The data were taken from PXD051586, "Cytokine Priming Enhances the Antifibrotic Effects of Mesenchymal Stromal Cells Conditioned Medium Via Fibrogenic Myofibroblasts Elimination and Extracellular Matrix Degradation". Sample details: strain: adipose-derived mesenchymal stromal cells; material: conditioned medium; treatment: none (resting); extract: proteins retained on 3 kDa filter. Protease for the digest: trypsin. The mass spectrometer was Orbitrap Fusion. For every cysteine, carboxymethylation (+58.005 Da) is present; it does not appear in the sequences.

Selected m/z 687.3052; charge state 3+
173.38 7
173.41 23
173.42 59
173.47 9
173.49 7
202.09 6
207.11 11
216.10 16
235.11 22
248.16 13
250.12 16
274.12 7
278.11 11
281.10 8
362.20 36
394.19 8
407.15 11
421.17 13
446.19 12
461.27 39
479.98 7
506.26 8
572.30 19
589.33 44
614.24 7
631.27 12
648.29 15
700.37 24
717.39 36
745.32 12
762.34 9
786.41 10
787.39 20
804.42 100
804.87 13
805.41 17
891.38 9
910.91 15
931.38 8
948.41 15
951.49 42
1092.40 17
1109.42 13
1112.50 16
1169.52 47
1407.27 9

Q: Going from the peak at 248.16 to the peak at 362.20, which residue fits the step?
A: The peaks are 114.04 apart, matching asparagine (N) with residue mass 114.04.

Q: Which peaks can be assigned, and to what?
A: 207.11: a2, 216.10: internal SQ, 235.11: b2, 248.16: y2, 274.12: b3-H2O, 362.20: y3, 394.19: y7-NH3++, 421.17: b4, 461.27: y4, 572.30: y5-NH3, 589.33: y5, 631.27: b6-NH3, 648.29: b6, 700.37: y6-NH3, 717.39: y6, 745.32: b7-NH3, 762.34: b7, 786.41: y7-H2O, 787.39: y7-NH3, 804.42: y7, 891.38: b8, 931.38: b9-NH3, 948.41: b9, 951.49: y8, 1092.40: b10-NH3, 1109.42: b10, 1112.50: y9, 1169.52: y10

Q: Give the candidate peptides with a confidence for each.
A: FSGELNNEGCFSQQVNTK (secure)

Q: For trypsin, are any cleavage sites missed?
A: No missed sites.